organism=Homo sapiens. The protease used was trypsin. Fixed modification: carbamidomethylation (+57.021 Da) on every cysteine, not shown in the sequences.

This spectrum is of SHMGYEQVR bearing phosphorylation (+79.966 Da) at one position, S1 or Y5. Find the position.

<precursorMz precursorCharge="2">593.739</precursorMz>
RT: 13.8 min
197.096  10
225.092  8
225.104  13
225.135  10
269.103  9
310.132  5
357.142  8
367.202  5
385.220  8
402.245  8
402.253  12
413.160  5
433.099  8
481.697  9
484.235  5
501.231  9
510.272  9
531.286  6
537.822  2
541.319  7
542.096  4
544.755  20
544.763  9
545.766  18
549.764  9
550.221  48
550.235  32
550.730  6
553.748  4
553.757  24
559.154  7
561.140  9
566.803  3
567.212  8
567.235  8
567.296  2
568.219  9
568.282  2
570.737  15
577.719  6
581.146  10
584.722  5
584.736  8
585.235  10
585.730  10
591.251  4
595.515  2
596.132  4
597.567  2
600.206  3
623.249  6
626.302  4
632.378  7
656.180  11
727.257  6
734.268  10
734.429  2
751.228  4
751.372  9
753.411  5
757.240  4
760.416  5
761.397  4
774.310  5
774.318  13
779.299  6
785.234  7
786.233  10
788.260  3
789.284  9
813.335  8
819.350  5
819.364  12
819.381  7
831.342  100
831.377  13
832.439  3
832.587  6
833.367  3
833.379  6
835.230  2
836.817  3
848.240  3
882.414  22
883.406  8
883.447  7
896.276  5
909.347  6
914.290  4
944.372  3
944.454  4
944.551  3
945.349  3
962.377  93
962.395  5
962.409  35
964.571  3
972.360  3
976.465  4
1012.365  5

Compatible with y8^2 at 550.221, y6 at 831.342 and y7 at 962.377: Y5. Not compatible: S1. The modified residue is Y5: SHMGY[Phospho]EQVR.

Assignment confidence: 99%
Peak identities:
- y3-17, 385.220
- y3, 402.245
- b4, 413.160
- y7^2, 481.697
- y4, 531.286
- p-98^2, 544.755
- y8^2, 550.221
- internal MGY[Phospho]E, 561.140
- p-18^2, 584.736
- p-17^2, 585.235
- internal Y[Phospho]EQV, 600.206
- b5, 656.180
- a6, 757.240
- y5, 774.318
- b6, 785.234
- y6-18, 813.335
- y6, 831.342
- b7-17, 896.276
- y7-18, 944.372
- y7-17, 945.349
- y7, 962.377
- b8, 1012.365